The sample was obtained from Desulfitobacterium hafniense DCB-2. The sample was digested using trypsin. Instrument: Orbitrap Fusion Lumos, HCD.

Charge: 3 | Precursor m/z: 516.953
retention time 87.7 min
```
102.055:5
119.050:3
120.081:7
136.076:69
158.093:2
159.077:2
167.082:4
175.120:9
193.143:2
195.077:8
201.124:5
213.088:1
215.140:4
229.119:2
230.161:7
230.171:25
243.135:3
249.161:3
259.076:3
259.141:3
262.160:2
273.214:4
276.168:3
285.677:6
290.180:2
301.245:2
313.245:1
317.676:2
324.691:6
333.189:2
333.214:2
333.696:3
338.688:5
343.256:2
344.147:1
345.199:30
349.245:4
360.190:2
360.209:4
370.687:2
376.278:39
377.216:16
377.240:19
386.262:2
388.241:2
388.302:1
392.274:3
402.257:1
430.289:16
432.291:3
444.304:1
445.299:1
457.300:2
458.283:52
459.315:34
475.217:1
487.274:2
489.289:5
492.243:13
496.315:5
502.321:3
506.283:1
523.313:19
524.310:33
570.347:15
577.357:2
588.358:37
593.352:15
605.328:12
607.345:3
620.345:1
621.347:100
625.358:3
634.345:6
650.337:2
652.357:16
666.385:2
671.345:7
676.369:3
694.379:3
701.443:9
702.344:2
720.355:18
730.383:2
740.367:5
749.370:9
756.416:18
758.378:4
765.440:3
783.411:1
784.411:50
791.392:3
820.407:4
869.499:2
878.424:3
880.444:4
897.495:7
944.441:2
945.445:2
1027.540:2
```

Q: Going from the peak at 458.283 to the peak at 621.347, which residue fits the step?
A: Peak-to-peak difference 163.064; matches tyrosine (Y), residue mass 163.063.

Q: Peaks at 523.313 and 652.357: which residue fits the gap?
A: Taking the difference yields 129.044, in agreement with glutamate (E), residue mass 129.043.

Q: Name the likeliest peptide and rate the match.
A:
1) (tmt)-DIYYLEM(ox)K(tmt), probability 99%

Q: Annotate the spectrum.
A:
376.278 y1
523.313 y2
262.160 y2++
652.357 y3
765.440 y4
345.199 b1
458.283 b2
621.347 b3
784.411 b4
897.495 b5
459.315 y2-CH4SO
506.283 y2-NH3
230.161 y2-CH4SO++
588.358 y3-CH4SO
634.345 y3-H2O
317.676 y3-H2O++
701.443 y4-CH4SO
430.289 a2
593.352 a3
756.416 a4
869.499 a5
215.140 int LE-CO
243.135 int LE
102.055 E immonium
136.076 Y immonium
230.171 intact tag

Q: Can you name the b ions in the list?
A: b1, b2, b3, b4 and b5.

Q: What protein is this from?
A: Prokaryotic membrane lipoprotein lipid attachment site profile (Dhaf_0273, B8G0S2), residues 128 to 135.